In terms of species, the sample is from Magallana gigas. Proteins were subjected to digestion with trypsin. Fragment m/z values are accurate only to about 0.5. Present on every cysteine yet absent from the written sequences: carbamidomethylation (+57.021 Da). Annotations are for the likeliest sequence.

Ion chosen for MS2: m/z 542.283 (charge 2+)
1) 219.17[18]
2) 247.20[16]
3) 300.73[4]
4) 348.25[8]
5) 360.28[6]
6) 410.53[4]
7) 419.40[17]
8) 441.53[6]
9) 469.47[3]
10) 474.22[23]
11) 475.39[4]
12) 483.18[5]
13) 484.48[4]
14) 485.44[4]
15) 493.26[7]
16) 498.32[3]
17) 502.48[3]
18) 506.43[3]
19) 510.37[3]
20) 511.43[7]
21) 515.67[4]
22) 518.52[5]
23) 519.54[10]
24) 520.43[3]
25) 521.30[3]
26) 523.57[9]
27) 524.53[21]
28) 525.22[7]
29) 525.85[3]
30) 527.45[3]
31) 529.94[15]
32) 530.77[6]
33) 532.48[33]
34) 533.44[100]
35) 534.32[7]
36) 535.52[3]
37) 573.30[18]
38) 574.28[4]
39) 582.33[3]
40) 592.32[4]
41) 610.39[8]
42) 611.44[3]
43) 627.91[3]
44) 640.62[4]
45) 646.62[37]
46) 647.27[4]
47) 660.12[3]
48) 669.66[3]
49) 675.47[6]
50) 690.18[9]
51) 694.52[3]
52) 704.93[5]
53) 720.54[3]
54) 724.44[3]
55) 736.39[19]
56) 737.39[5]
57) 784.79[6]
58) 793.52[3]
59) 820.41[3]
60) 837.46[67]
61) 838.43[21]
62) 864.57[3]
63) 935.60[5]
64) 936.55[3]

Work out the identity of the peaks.
360.28 is y3 +GQR; 474.22 is y4 +N; 573.30 is y5 +V; 736.39 is y6 +Y; 837.46 is y7 +T; 419.40 is y7++; 247.20 is b2 +FV; 348.25 is b3 +T; 511.43 is b4 +Y; 610.39 is b5 +V; 724.44 is b6 +N; 820.41 is y7-NH3; 493.26 is b4-H2O; 592.32 is b5-H2O; 219.17 is a2; 582.33 is a5; 533.44 is precursor-H2O++; 475.39 is y4 M+1; 574.28 is y5 M+1; 611.44 is b5 M+1; 737.39 is y6 M+1; 838.43 is y7 M+1

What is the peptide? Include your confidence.
FVTYVNGQR (99%)

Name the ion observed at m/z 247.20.
m/z 247.20 is identified as b2, representing the first 2 residues (FV), charge 1+.

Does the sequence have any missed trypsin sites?
No missed sites.